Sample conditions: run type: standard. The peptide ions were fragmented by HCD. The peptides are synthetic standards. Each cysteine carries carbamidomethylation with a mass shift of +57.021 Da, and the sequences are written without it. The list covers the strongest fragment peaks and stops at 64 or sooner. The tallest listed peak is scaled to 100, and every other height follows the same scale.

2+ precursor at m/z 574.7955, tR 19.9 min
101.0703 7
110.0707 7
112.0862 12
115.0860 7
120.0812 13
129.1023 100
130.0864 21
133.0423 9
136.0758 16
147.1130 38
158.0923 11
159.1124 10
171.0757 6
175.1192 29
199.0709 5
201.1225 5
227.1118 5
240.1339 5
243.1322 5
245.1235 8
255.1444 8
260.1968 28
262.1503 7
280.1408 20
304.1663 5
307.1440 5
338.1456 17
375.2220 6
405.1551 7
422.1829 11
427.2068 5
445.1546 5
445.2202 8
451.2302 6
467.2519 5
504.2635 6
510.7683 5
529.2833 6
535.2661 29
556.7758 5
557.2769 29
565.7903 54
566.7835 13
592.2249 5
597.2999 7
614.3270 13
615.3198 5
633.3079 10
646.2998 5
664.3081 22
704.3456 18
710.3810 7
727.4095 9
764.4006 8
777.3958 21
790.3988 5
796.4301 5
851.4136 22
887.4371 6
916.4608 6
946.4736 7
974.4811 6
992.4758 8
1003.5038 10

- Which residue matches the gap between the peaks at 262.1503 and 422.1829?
  The spacing comes out at 160.0326. That corresponds to cysteine (C) with carbamidomethylation, residue mass 160.0306.

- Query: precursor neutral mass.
  1147.576 Da, calculated as (m/z − 1.00728) × 2.

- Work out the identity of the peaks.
  a(1): 101.0703
imm(R-NH3): 112.0862
imm(C(cam)): 133.0423
y(1)-NH3: 158.0923
y(1): 175.1192
b(2)-NH3: 199.0709
y(2)-NH3: 245.1235
y(2): 262.1503
y(3)-NH3: 405.1551
y(3): 422.1829
y(7)^2: 467.2519
y(8)^2: 510.7683
y(4): 535.2661
prec-H2O^2: 565.7903
b(5)-NH3: 597.2999
b(5): 614.3270
y(5)-H2O: 646.2998
y(5): 664.3081
b(6)-NH3: 710.3810
b(6): 727.4095
y(6): 777.3958
b(7): 887.4371
y(7)-NH3: 916.4608
a(8): 946.4736
b(8): 974.4811
y(8)-NH3: 1003.5038

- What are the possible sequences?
  QSRLELCSR, 99%

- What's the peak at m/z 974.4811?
  What appears at m/z 974.4811 is b(8), namely the first 8 residues (QSRLELCS), charge 1+.